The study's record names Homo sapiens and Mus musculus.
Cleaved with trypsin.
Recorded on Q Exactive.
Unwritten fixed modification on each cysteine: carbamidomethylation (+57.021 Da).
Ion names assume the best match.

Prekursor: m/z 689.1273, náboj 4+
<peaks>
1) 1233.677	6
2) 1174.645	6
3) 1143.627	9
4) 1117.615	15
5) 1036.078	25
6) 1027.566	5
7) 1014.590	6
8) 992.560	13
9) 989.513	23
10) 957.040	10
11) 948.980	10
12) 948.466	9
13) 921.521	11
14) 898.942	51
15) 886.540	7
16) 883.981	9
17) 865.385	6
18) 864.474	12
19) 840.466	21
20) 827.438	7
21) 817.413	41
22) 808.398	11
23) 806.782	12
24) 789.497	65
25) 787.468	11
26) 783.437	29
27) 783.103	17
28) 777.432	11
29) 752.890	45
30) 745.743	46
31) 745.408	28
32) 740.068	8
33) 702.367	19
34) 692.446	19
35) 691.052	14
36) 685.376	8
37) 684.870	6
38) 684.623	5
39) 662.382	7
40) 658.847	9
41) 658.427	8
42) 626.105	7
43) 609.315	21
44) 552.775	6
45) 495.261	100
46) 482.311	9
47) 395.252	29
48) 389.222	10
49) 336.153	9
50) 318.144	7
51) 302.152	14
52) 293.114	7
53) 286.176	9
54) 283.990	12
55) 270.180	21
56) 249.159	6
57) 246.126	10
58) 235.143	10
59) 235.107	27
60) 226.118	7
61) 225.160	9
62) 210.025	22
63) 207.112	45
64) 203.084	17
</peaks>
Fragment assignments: 207.11 a2; 235.11 b2; 286.18 TAL internal; 318.14 b3-H2O; 336.15 b3; 658.43 y5; 684.62 precursor-H2O^4; 684.87 precursor-NH3^4; 691.05 y18^3; 745.41 y19^3; 745.74 y19^3 iso1; 783.10 y20^3; 783.44 y20^3 iso1; 787.47 y6; 806.78 y21^3; 840.47 y22^3; 886.54 y7; 921.52 y15^2; 957.04 y16^2; 992.56 y17^2; 1014.59 y8; 1027.57 y18-NH3^2; 1036.08 y18^2; 1117.62 y19^2; 1143.63 y9
Putative peptide: YATALYSAASKQNKLEQVEKELLR
Estimated probability: 99%
Mods: none
Chemical formula: C122H201N33O39
Precursor error: +1.5 ppm
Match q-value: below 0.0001
Source protein: ATP synthase peripheral stalk subunit OSCP, mitochondrial (ATP5PO, P48047)
Residues: 41-64
Precursor neutral mass: 2752.480 Da
Residues the ladder does not order: Y1-A2, S10-L15, K20-R24